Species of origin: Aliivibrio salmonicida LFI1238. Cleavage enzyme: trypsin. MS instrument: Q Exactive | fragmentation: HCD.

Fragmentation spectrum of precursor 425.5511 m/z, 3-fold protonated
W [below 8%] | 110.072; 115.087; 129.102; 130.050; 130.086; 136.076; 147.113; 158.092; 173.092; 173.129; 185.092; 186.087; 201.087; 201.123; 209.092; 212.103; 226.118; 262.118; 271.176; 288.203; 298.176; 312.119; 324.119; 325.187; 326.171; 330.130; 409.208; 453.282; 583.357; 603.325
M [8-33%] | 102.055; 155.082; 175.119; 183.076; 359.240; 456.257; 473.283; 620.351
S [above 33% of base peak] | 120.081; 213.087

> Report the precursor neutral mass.
1273.631 Da = 3 × (m/z − 1.00728).

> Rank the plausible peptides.
EAEPDIFNAIR
Confidence in the match: 99%

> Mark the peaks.
120.081 imm(F); 213.087 internal-PD; 473.283 y4; 175.119 y1; 102.055 a1; 620.351 y5; 359.240 y3; 183.076 b2-H2O; 456.257 y4-NH3; 288.203 y2; 326.171 internal-PDI; 158.092 y1-NH3; 312.119 b3-H2O; 330.130 b3; 186.087 internal-NA; 603.325 y5-NH3; 201.087 b2; 185.092 internal-PD-CO; 262.118 internal-FN; 173.092 a2; 271.176 y2-NH3

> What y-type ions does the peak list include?
y1, y2, y3, y4 and y5.

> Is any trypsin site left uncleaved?
Missed sites: 0.